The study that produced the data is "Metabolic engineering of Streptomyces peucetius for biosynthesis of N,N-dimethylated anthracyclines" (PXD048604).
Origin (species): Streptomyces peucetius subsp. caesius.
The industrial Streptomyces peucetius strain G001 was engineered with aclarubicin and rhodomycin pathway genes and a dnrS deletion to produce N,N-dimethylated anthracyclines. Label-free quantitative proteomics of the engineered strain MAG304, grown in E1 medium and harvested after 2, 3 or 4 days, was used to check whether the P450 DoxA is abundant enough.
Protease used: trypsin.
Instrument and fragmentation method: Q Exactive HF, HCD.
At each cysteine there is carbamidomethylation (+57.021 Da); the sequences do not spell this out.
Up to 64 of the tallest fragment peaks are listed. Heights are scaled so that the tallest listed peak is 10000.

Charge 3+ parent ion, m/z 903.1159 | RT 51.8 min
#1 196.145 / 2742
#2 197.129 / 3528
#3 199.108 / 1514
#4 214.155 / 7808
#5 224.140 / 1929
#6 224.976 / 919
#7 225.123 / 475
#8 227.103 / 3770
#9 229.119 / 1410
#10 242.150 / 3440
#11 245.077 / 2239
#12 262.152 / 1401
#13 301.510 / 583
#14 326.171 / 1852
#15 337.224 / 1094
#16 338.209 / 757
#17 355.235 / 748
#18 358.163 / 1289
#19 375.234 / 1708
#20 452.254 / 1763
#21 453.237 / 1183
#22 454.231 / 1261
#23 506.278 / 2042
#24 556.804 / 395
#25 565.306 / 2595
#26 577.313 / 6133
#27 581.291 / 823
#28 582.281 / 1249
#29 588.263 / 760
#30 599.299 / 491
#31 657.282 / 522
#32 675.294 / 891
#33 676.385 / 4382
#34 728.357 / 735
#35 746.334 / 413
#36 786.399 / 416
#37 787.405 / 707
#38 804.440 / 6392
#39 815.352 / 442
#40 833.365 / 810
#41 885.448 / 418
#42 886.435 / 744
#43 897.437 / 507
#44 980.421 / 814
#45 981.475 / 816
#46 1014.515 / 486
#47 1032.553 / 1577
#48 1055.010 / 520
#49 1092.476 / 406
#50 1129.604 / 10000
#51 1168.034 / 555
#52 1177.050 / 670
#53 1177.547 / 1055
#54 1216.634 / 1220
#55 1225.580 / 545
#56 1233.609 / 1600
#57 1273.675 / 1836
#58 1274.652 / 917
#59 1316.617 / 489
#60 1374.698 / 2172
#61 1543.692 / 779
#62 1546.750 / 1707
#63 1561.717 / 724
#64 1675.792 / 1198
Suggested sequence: QIIDEFGTKEGDTGSPEVQVAMLSR, very high
Elemental formula: C115H187N31O42S
Monoisotopic mass: 2706.3171 Da
Cleavages seen: 18 of 24
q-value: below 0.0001
From protein: Small ribosomal subunit protein uS15 (rpsO, A0ABY6ICN3)
Protein positions: 10-34
Measured neutral mass: 2706.326 Da
Order not shown by the fragments: Q1-I2, D4-E5, G7-K9, G11-D12, S24-R25
Fragment matches:
* 262.15 = y2
* 375.23 = y3
* 506.28 = y4
* 577.31 = y5
* 676.39 = y6
* 804.44 = y7
* 452.25 = y8²⁺
* 1129.60 = y10
* 565.31 = y10²⁺
* 1216.63 = y11
* 1273.68 = y12
* 1374.70 = y13
* 1546.75 = y15
* 981.48 = y19²⁺
* 1055.01 = y20²⁺
* 1177.05 = y22²⁺
* 1233.61 = y23²⁺
* 242.15 = b2
* 355.24 = b3
* 599.30 = b5
* 1032.55 = b9
* 581.29 = b10²⁺
* 1675.79 = b16
* 787.41 = y7-NH3
* 1168.03 = y22-H2O²⁺
* 224.14 = b2-H2O
* 225.12 = b2-NH3
* 337.22 = b3-H2O
* 338.21 = b3-NH3
* 453.24 = b4-NH3
* 582.28 = b5-NH3
* 728.36 = b6-H2O
* 886.44 = b8-H2O
* 1014.52 = b9-H2O
* 1316.62 = b12-NH3
* 1561.72 = b15-NH3
* 214.16 = a2
* 897.44 = prec-NH3³⁺
* 199.11 = int. PE-CO
* 227.10 = int. PE
* 229.12 = int. ID
* 245.08 = int. DE
* 326.17 = int. PEV
* 358.16 = int. IDE
* 454.23 = int. PEVQ
* 1177.55 = y22²⁺+i